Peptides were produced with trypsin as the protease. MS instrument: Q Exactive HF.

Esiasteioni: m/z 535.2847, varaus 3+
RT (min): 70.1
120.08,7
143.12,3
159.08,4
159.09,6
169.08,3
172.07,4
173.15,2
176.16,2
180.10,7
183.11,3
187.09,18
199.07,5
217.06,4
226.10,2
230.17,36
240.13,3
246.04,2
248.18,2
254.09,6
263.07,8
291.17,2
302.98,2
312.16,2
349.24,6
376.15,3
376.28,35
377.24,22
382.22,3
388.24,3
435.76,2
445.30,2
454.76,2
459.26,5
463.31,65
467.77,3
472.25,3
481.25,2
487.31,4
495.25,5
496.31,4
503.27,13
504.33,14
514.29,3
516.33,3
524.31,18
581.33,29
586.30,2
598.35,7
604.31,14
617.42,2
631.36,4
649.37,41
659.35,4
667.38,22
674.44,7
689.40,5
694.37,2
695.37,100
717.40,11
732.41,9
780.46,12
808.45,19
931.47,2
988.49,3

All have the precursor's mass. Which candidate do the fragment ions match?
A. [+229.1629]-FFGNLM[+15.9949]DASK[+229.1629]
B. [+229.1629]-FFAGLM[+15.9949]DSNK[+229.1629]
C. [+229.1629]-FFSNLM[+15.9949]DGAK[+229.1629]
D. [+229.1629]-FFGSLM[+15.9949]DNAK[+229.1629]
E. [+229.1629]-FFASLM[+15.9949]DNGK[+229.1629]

A - [+229.1629]-FFGNLM[+15.9949]DASK[+229.1629].

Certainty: 99%
Labelled peaks:
376.28 y1 +K[+229.1629]
463.31 y2 +S
649.37 y4 +DA
377.24 b1 +[+229.1629]-F
524.31 b2 +F
581.33 b3 +G
695.37 b4 +N
808.45 b5 +L
445.30 y2-H2O
516.33 y3-H2O
631.36 y4-H2O
732.41 y5-CH4SO
503.27 y7-H2O²⁺
349.24 a1
496.31 a2
667.38 a4
780.46 a5
159.08 internal AS
172.07 internal GN
263.07 internal M[+15.9949]D
376.15 internal LM[+15.9949]D
120.08 imm F
230.17 intact tag